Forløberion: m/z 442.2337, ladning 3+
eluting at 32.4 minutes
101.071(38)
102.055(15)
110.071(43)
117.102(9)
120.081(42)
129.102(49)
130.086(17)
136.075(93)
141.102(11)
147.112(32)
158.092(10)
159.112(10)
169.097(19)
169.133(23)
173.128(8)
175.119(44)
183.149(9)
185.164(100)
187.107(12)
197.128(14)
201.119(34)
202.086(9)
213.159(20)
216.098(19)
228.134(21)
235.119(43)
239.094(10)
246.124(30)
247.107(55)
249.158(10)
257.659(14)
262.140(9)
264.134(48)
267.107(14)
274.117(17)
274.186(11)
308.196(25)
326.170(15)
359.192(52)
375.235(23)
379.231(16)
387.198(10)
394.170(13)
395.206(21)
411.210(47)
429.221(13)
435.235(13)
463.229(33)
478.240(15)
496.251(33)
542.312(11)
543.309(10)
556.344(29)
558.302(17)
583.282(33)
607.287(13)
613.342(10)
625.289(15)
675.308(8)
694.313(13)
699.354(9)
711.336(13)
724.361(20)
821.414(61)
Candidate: LVQYPVEHPDK (prob. 0.99)
PTMs: none
Elemental formula: C61H93N15O18
Precursor error: -2.3 ppm
Matched intensity: 47%
Bond coverage: 8 of 10
Observed mass: 1323.679 Da
Termini: one end was not made by the enzyme
Annotated peaks: 147.112 = y1 | 262.140 = y2 | 359.192 = y3 | 496.251 = y4 | 625.289 = y5 | 724.361 = y6 | 821.414 = y7 | 411.210 = y7²⁺ | 213.159 = b2 | 129.102 = y1-H2O | 130.086 = y1-NH3 | 478.240 = y4-H2O | 607.287 = y5-H2O | 185.164 = a2 | 326.170 = internal-PVE | 463.229 = internal-PVEH | 675.308 = internal-PVEHPD | 101.071 = Imm-Q | 102.055 = Imm-E | 110.071 = Imm-H | 136.075 = Imm-Y

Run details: Sample origin: Drosophila melanogaster. enzyme=trypsin. Instrument used: Q Exactive. Fragmentation used: HCD.